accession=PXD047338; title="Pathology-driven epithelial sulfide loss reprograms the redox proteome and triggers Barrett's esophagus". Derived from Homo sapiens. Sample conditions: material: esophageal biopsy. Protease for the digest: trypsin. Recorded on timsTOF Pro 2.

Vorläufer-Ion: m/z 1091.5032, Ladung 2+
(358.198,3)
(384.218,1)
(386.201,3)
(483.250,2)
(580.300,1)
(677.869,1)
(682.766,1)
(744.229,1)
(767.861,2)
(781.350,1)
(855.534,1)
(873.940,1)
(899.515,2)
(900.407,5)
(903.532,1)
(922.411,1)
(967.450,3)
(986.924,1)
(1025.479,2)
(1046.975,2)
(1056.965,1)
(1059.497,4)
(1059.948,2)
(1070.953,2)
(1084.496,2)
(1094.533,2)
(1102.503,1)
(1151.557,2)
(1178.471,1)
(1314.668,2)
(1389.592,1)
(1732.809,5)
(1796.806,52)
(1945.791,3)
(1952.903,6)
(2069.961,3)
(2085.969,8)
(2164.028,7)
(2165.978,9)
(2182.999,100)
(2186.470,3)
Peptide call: TQGVPPSQGDLEYQM[Oxidation]STTAR, 45% or something unlisted, 55%
Neutral mass: 2180.992 Da
Matched peaks:
1102.50  y9+
1796.81  y16+
1952.90  y18+
386.20  b4+
483.25  b5+
580.30  b6+
967.45  b10+
1732.81  y16-CH4SO+